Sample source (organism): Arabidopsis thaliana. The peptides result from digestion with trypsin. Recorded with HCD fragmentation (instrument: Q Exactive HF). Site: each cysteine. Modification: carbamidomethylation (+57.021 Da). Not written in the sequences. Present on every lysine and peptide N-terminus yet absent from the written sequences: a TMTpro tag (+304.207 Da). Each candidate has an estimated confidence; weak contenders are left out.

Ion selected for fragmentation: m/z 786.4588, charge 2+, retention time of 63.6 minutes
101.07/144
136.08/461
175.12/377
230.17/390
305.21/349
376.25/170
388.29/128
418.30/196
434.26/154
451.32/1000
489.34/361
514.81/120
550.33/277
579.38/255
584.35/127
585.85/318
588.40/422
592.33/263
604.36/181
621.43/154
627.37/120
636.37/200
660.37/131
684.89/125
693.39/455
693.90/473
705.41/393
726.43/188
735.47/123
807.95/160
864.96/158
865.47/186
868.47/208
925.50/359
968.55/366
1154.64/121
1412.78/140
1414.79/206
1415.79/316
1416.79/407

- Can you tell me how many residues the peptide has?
  13 residues long.

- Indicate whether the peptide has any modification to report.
  Nope.

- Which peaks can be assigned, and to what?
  [(175.12, "y1 +R"), (584.35, "y6"), (726.43, "y8 +AA"), (968.55, "y10 +LE"), (418.30, "b1 +L"), (489.34, "b2 +A"), (604.36, "b3 +D"), (305.21, "tag ion")]

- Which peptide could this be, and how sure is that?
  LADLEAAPAAVAR
Confidence: high, 99%
Another precursor seems to contribute: EASLYGLGENSQANGIK [z=3] - y1 451.32, b3 592.33, y3 621.43, b4 705.41, y4 735.47, b5 868.47, b6 925.50